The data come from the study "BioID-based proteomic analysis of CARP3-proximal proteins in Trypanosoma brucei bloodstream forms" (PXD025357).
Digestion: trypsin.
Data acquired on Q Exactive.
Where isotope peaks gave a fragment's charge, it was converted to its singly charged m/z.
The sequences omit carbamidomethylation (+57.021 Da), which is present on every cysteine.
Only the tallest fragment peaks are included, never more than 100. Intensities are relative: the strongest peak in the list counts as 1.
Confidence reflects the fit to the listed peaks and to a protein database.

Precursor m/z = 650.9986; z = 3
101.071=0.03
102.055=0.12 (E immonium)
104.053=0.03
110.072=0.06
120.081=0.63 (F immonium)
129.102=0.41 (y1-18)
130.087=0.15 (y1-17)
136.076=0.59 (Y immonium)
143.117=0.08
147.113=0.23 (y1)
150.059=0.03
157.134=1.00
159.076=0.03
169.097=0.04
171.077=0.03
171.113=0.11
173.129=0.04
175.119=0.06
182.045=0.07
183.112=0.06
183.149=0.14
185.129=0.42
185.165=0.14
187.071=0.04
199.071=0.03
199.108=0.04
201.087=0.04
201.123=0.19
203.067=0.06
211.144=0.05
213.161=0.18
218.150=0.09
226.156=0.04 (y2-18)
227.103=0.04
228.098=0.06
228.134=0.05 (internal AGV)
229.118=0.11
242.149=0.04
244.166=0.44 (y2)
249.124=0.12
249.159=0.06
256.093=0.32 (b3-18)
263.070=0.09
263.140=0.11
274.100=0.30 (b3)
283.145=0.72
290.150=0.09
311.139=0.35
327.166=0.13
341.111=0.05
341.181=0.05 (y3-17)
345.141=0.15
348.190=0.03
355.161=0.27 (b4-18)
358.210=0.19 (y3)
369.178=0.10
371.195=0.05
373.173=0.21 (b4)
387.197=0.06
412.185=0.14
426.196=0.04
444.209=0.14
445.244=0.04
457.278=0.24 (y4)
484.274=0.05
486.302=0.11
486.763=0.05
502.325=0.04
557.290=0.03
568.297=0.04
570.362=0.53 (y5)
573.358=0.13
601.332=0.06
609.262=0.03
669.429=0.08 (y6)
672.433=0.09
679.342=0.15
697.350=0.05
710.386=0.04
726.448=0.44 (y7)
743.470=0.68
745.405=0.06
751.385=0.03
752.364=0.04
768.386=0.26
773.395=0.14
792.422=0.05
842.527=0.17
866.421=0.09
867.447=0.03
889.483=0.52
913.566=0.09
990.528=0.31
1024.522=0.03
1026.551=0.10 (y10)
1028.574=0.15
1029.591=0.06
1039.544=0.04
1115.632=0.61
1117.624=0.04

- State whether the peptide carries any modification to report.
  Nope.

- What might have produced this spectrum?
  DGTVIYFEDNAGVIVNPK, probability 99%

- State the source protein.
  60S ribosomal protein L23, putative (Tb09.211.2630, Q38DP2), residues 91 to 108.

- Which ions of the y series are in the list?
  y1, y2, y3, y4, y5, y6, y7 and y10.

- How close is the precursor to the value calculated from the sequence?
  Computed m/z 650.9984, giving +0.3 ppm error.

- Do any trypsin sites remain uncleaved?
  None present.